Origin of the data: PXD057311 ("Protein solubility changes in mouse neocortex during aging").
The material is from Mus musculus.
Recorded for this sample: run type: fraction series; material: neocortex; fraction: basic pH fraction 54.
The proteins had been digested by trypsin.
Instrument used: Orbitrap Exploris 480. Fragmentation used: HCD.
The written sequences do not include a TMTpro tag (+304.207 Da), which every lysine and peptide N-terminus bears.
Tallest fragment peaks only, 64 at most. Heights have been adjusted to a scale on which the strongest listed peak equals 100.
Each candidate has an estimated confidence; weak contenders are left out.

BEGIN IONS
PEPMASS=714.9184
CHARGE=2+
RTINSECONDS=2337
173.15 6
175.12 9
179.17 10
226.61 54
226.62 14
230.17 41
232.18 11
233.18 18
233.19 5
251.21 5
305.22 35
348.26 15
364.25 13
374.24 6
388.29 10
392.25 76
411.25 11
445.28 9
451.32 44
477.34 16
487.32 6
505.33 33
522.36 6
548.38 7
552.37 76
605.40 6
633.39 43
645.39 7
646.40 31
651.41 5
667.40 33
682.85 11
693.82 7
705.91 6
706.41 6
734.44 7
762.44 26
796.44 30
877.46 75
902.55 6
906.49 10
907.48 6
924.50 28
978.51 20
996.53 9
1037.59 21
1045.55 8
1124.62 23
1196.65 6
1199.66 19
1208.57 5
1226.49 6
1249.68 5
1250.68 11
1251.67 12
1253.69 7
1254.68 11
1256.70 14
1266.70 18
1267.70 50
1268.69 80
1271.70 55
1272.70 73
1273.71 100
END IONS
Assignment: SIQEDTK (99%)
Modifications: only the fixed ones
Elemental formula: C49[13C]14H107N11[15N]4O21
Precursor mass error: +7.4 ppm
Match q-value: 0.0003
From protein: EH domain-binding protein 1 (Ehbp1, Q69ZW3)
Residues: 1038-1044
Interpreted peaks: 552.37 (y2), 392.25 (b1), 877.46 (b5), 451.32 (y1), 633.39 (b3), 305.22 (cleaved tag), 505.33 (b2), 667.40 (y3), 796.44 (y4), 924.50 (y5), 762.44 (b4), 1037.59 (y6), 978.51 (b6), 477.34 (a2), 364.25 (a1), 906.49 (y5-H2O), 734.44 (a4), 706.41 (prec-NH3++), 605.40 (a3), 907.48 (y5-NH3), 487.32 (b2-H2O), 705.91 (prec-H2O++)